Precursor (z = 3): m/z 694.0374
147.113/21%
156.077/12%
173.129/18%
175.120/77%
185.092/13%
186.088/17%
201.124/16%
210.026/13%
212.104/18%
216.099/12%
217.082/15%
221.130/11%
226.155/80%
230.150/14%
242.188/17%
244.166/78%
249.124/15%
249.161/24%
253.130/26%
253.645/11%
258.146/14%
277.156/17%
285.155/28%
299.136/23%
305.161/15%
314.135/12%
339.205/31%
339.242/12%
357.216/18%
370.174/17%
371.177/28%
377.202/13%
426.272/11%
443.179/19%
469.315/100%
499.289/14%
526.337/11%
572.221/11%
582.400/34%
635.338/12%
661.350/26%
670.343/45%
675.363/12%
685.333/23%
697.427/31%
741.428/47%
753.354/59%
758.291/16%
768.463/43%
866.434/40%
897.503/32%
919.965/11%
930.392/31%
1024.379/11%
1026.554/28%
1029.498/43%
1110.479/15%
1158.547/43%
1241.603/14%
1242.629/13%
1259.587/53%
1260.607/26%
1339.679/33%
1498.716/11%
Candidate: LKNGLSQPSEEEADIPKPK, probability 0.99
PTMs: none
Monoisotopic mass: 2079.0848 Da
Mass error: +2.7 ppm
Intensity explained: 46%
Cleavages seen: 12 of 18
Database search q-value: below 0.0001
Source protein: Nucleolar RNA helicase 2 (Ddx21, Q9JIK5)
Location: 147-165
Taxon: Mus musculus
Observed mass: 2079.090 Da
Order taken from the database: L1-K2, N3-L5, S6-Q7, S9-E10, P16-K17
Peaks accounted for:
* 147.113 = y(1)
* 244.166 = y(2)
* 469.315 = y(4)
* 582.400 = y(5)
* 697.427 = y(6)
* 768.463 = y(7)
* 897.503 = y(8)
* 1026.554 = y(9)
* 1242.629 = y(11)
* 1339.679 = y(12)
* 670.343 = y(12)^2
* 919.965 = y(17)^2
* 242.188 = b(2)
* 526.337 = b(5)
* 741.428 = b(7)
* 1498.716 = b(14)
* 226.155 = y(2)-H2O
* 339.205 = b(3)-NH3
* 258.146 = int. GLS
* 285.155 = int. NGL
* 314.135 = int. PSE
* 339.242 = int. IPK
* 443.179 = int. PSEE
* 572.221 = int. PSEEE

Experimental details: Source species: Mus musculus. The proteins were cleaved with trypsin. Fragmentation was carried out by HCD, with Q Exactive Plus as the instrument.